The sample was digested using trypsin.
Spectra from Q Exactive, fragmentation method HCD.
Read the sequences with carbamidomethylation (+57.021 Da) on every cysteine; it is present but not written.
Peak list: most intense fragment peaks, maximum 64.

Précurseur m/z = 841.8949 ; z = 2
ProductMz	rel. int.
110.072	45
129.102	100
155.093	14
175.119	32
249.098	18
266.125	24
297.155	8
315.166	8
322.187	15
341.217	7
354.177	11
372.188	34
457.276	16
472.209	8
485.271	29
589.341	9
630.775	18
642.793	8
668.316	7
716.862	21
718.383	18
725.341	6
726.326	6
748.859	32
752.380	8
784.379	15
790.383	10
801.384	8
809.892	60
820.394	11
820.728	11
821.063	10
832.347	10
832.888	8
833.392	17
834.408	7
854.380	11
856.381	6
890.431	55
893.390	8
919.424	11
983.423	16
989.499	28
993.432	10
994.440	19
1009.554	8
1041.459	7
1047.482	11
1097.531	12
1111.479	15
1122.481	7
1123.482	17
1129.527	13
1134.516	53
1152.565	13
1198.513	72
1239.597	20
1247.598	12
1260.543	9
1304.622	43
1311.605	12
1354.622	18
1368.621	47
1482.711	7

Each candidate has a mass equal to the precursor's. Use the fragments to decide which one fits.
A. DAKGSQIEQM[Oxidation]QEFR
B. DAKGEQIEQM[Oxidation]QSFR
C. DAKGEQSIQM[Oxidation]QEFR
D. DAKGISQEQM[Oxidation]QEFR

Candidate D, DAKGISQEQM[Oxidation]QEFR.

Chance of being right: 0.99
Fragment assignments: 175.119 = y(1), 297.155 = b(3)-H2O, 315.166 = b(3), 322.187 = y(2), 354.177 = b(4)-H2O, 372.188 = b(4), 457.276 = a(5), 485.271 = b(5), 716.862 = y(12)-CH4SO^2, 726.326 = y(5), 748.859 = y(12)^2, 752.380 = y(13)-CH4SO^2, 784.379 = y(13)^2, 790.383 = y(6)-CH4SO, 809.892 = prec-CH4SO^2, 832.888 = prec-H2O^2, 854.380 = y(6), 919.424 = y(7)-CH4SO, 983.423 = y(7), 1047.482 = y(8)-CH4SO, 1111.479 = y(8), 1134.516 = y(9)-CH4SO, 1198.513 = y(9), 1247.598 = y(10)-CH4SO, 1304.622 = y(11)-CH4SO, 1311.605 = y(10), 1368.621 = y(11)
Likely co-fragmented peptide: HQGVM[Oxidation]VGMGQKDSYVGDEAQSKR (3+, m/z 841.73): 266.125 = b(2), 589.341 = y(5), 668.316 = b(6), 718.383 = y(6), 725.341 = b(7), 856.381 = b(8), 890.431 = y(8), 989.499 = y(9), 1041.459 = b(10), 1152.565 = y(10), 1239.597 = y(11), 1354.622 = y(12), 1482.711 = y(13)